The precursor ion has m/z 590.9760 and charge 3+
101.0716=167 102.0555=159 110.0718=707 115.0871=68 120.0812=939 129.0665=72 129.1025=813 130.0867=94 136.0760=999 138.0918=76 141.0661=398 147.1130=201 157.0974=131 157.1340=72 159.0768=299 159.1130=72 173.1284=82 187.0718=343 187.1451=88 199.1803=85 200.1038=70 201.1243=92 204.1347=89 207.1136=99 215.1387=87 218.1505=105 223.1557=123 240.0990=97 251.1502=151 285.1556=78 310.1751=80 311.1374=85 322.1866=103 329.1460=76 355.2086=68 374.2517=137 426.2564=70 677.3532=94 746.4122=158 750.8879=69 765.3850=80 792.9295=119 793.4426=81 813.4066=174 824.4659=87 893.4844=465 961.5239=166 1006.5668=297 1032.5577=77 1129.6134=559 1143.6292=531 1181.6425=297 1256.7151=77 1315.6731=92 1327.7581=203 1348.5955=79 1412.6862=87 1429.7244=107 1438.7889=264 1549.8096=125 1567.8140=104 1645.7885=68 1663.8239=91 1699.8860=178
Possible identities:
  ADEQAIHIFSENLRK	almost certain
Modifications: none; Precursor mass error: +0.1 ppm; Share of listed intensity explained: 55%; Bonds covered: 9 of 14; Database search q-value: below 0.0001; Source protein: Uncharacterized protein YdcI (ydcI, O31489); Residues: 297-311; Organism: Bacillus subtilis; Neutral mass: 1769.906 Da
Fragment assignments:
101.0716=167[imm. Q] 102.0555=159[imm. E] 110.0718=707[imm. H] 115.0871=68[?] 120.0812=939[imm. F] 129.0665=72[?] 129.1025=813[y1-H2O] 130.0867=94[y1-NH3] 136.0760=999[?] 138.0918=76[?] 141.0661=398[?] 147.1130=201[y1] 157.0974=131[?] 157.1340=72[?] 159.0768=299[a2] 159.1130=72[?] 173.1284=82[?] 187.0718=343[b2] 187.1451=88[?] 199.1803=85[?] 200.1038=70[internal-QA] 201.1243=92[?] 204.1347=89[?] 207.1136=99[?] 215.1387=87[?] 218.1505=105[?] 223.1557=123[internal-IH-CO] 240.0990=97[?] 251.1502=151[internal-IH] 285.1556=78[?] 310.1751=80[?] 311.1374=85[internal-EQA-H2O] 322.1866=103[internal-AIH] 329.1460=76[internal-EQA] 355.2086=68[?] 374.2517=137[?] 426.2564=70[?] 677.3532=94[?] 746.4122=158[y6] 750.8879=69[?] 765.3850=80[?] 792.9295=119[y13(2+)] 793.4426=81[?] 813.4066=174[?] 824.4659=87[?] 893.4844=465[y7] 961.5239=166[?] 1006.5668=297[y8] 1032.5577=77[?] 1129.6134=559[?] 1143.6292=531[y9] 1181.6425=297[?] 1256.7151=77[y10] 1315.6731=92[?] 1327.7581=203[y11] 1348.5955=79[?] 1412.6862=87[?] 1429.7244=107[?] 1438.7889=264[y12-NH3] 1549.8096=125[?] 1567.8140=104[y13-NH3] 1645.7885=68[?] 1663.8239=91[?] 1699.8860=178[y14]

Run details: The sample originates from Bacillus subtilis subsp. subtilis str. 168. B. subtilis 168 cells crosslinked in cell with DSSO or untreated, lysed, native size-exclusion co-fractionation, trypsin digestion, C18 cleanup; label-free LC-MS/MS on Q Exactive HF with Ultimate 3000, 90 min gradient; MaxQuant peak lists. Recorded for this sample: strain: 168. enzyme=trypsin.